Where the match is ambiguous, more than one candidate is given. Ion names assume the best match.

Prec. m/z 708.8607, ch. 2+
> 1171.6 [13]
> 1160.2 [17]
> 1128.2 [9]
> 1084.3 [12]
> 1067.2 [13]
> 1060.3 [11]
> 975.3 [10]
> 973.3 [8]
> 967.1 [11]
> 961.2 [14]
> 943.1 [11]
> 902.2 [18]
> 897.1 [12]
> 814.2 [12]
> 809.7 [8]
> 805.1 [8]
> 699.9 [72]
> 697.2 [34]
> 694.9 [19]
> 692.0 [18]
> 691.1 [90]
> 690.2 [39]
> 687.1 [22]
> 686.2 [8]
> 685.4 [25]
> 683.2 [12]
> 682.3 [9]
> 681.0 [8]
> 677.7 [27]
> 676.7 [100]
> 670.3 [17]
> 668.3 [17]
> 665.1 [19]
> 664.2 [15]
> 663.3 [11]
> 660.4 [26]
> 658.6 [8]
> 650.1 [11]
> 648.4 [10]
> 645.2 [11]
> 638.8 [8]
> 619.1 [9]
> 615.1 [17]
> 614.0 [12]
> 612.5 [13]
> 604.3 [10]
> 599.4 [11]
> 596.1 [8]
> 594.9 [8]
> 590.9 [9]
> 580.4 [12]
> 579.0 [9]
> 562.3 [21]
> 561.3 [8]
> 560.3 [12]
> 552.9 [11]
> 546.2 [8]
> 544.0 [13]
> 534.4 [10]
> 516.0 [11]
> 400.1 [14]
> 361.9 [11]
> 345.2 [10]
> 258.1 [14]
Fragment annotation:
  258.1 b3
  400.1 y3
  580.4 y10++
  685.4 y6
  699.9 precursor-H2O++
  814.2 y7
  902.2 b9
  961.2 y8
  1060.3 y9
Candidates:
1. GAEVVM(ox)EAVDKPR, probability 99%
Molecular formula: C59H101N17O21S
Error: -0.7 ppm
Share of listed intensity explained: 18%
Cleavages seen: 7 of 12
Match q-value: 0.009
Species: Ceratopteris richardii
Observed mass: 1415.707 Da
Order taken from the database: G1-E3, A8-V9, K11-R13

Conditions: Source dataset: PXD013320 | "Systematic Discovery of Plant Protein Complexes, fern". Derived from Ceratopteris richardii. Conditions of this sample: run type: fraction series; material: frond extract; extract: native extract, size exclusion chromatography. Proteins were subjected to digestion with trypsin. The mass spectrometer used for acquisition was Orbitrap Fusion. Fragment m/z values are accurate only to about 0.5.